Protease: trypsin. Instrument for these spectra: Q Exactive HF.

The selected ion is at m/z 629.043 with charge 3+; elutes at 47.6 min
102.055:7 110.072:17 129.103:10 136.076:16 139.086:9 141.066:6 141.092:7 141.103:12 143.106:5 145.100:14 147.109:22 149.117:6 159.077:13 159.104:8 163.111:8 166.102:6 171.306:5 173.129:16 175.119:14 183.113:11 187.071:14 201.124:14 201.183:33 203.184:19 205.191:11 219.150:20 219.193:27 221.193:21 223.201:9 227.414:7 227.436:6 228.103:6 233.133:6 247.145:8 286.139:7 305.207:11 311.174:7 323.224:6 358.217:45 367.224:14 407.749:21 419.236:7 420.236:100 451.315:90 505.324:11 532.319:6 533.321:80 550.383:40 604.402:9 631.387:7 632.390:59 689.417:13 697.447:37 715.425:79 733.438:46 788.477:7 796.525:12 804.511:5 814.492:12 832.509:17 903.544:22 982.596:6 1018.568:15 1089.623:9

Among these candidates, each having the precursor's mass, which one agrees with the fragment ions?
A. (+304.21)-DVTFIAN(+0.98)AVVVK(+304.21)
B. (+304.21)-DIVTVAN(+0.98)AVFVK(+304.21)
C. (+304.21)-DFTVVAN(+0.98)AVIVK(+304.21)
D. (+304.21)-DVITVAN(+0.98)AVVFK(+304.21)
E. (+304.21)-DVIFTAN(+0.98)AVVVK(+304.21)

B, i.e. (+304.21)-DIVTVAN(+0.98)AVFVK(+304.21). b and y ions matched: 4 for A, 13 for B, 4 for C, 11 for D and 5 for E.

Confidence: 0.99
What each peak is:
m/z 159.077: internal AN(+0.98)-CO
m/z 173.129: internal VT-CO
m/z 183.113: internal VT-H2O
m/z 187.071: internal AN(+0.98)
m/z 201.124: internal VT
m/z 219.150: internal VF-CO
m/z 247.145: internal VF
m/z 286.139: internal VAN(+0.98)
m/z 420.236: b1
m/z 451.315: y1
m/z 505.324: a2
m/z 533.321: b2
m/z 550.383: y2
m/z 604.402: a3
m/z 632.390: b3
m/z 697.447: y3
m/z 715.425: b4-H2O
m/z 733.438: b4
m/z 796.525: y4
m/z 804.511: a5
m/z 814.492: b5-H2O
m/z 832.509: b5
m/z 903.544: b6
m/z 982.596: y6
m/z 1018.568: b7
m/z 1089.623: b8